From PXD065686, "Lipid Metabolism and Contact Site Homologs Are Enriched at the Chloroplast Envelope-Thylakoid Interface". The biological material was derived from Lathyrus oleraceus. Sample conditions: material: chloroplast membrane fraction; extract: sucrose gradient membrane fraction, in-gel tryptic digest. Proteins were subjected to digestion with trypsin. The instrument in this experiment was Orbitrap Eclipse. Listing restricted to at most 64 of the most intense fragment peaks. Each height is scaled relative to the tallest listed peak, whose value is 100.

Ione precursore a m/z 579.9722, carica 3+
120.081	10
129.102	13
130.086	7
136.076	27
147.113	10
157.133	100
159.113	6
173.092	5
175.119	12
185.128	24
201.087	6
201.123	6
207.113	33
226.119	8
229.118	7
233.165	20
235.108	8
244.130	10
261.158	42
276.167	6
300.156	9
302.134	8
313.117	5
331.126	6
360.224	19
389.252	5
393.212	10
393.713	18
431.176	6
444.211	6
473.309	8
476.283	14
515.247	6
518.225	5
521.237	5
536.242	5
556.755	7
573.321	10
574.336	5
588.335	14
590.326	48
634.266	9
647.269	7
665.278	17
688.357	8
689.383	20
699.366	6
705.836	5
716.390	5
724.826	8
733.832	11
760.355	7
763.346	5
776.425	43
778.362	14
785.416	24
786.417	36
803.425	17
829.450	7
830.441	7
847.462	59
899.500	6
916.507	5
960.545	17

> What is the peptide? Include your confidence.
AYETAEIIASVNSITR
Posterior probability: 99%

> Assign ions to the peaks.
immonium Y at 136.076; y(1) at 175.119; a(2) at 207.113; b(2) at 235.108; y(2) at 276.167; int. ETA at 302.134; y(3) at 389.252; int. ETAE at 431.176; y(4) at 476.283; b(5)-H2O at 518.225; y(5) at 590.326; b(6)-H2O at 647.269; b(6) at 665.278; b(7)-H2O at 760.355; y(7) at 776.425; b(7) at 778.362; y(8)-H2O at 829.450; y(8)-NH3 at 830.441; y(8) at 847.462; y(9) at 960.545

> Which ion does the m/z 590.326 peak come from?
Assignment for m/z 590.326: y(5), i.e. the last 5 residues (NSITR), charge 1+.

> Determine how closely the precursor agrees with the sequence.
Computed m/z 579.9721, giving +0.2 ppm error.

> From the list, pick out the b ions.
b2, b6 and b7.

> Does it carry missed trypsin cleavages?
Count: 0.